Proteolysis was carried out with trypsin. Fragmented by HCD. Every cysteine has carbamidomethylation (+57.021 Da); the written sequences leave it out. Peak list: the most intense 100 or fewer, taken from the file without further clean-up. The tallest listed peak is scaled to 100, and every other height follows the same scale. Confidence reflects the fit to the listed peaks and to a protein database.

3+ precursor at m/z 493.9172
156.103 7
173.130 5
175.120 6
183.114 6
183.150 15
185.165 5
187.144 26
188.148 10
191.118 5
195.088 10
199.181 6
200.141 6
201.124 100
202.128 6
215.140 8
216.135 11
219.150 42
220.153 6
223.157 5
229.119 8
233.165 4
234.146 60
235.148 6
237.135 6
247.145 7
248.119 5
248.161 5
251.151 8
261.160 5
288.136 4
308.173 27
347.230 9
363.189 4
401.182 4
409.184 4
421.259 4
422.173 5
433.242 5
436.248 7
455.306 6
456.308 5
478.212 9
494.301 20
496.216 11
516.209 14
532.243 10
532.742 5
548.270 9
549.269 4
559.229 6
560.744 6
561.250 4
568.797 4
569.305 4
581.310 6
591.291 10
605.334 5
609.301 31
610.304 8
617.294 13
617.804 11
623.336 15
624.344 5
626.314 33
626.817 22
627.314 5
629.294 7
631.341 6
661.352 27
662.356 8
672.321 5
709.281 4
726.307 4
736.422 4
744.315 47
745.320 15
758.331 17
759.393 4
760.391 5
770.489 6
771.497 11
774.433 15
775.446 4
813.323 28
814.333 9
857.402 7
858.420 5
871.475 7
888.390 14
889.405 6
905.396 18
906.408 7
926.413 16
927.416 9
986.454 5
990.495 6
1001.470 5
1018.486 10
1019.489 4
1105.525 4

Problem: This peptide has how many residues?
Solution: A total of 12 residues.

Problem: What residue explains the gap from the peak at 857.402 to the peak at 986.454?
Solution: The separation is 129.052, consistent with glutamate (E) at residue mass 129.043.

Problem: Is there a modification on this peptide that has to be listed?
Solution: Nope.

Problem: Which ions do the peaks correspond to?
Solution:
234.146 → y2+ +SK
347.230 → y3+ +I
623.336 → y5+ +EF
736.422 → y6+ +I
568.797 → y9++ +RED
626.314 → y10++ +D
229.119 → b2+ +DI
629.294 → b5+ +DRE
744.315 → b6+ +D
857.402 → b7+ +I
986.454 → b8+ +E
216.135 → y2-H2O+
605.334 → y5-H2O+
617.804 → y10-NH3++
726.307 → b6-H2O+
201.124 → a2+
401.182 → int DRE
516.209 → int DRED
202.128 → a2+ 13C
235.148 → y2+ 13C
624.344 → y5+ 13C
626.817 → y10++ 13C
627.314 → y10++ 13C2
745.320 → b6+ 13C

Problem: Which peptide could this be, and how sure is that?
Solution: {"DIDREDIEFISK": "99%"}
Probable co-eluting peptide: VHGDSLPILDNATK (3+), giving b2+ 237.135, y2+ 248.161, b4+ 409.184, y4+ 433.242, b5+ 496.216, y5+ 548.270, b6+ 609.301, y6+ 661.352, y7+ 774.433